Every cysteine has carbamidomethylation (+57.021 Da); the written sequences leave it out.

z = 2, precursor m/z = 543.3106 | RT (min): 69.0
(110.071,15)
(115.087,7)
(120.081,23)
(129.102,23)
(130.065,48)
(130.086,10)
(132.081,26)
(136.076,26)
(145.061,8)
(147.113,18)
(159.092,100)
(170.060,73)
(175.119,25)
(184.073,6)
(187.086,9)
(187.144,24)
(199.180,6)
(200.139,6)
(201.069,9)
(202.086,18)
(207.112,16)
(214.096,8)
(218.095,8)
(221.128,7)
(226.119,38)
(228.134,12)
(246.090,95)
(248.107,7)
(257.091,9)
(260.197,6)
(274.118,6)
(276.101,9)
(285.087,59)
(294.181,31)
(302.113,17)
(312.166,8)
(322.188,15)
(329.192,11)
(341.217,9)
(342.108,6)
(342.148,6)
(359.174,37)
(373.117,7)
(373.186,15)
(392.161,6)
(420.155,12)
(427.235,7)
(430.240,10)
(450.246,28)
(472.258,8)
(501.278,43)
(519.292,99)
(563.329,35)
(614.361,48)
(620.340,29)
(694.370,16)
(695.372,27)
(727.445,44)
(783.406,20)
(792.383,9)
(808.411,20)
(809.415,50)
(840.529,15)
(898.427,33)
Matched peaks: 175.119 (y1+) | 218.095 (a2+) | 246.090 (b2+) | 312.166 (y3-NH3+) | 329.192 (y3+) | 341.217 (internal NIL) | 342.148 (b3-NH3+) | 359.174 (b3+) | 430.240 (y4+) | 472.258 (b4+) | 501.278 (y5+) | 614.361 (y6+) | 727.445 (y7+) | 840.529 (y8+)
Suggested sequence: MNILIATPGR
Confidence: 0.99
Chemical formula: C47H84N14O13S
Calculated mass: 1084.6063 Da
Precursor mass error: +0.3 ppm
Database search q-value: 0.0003
Protein: ATP-dependent RNA helicase (A0A0F7STA2)
Position in protein: 186-195
Taxon: Phaffia rhodozyma
Order taken from the database: M1-N2, P8-G9
Further peaks fit a co-eluting peptide: SGMNMIQFR, charge 2, m/z 542.26; its peaks: 145.061 (b2+) | 276.101 (b3+) | 322.188 (y2+) | 450.246 (y3+) | 563.329 (y4+) | 694.370 (y5+) | 808.411 (y6+)

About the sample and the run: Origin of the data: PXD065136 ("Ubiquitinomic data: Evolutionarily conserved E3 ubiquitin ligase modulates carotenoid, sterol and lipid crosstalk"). Organism(s): Phaffia rhodozyma. The study asks how the E3 ubiquitin ligase PTR1 regulates carotenoid, sterol and lipid metabolism in the astaxanthin-producing yeast Xanthophyllomyces dendrorhous. Ubiquitinated peptides from wild-type strain CBS 6938 cells were compared with those from a PTR1-disrupted mutant. Sample details: strain: CBS 6938; material: cells; time: 12 h culture; extract: K-ε-GG ubiquitin remnant peptide enrichment. Digestion of the proteins employed trypsin. MS/MS on Q Exactive HF-X, fragmentation by HCD.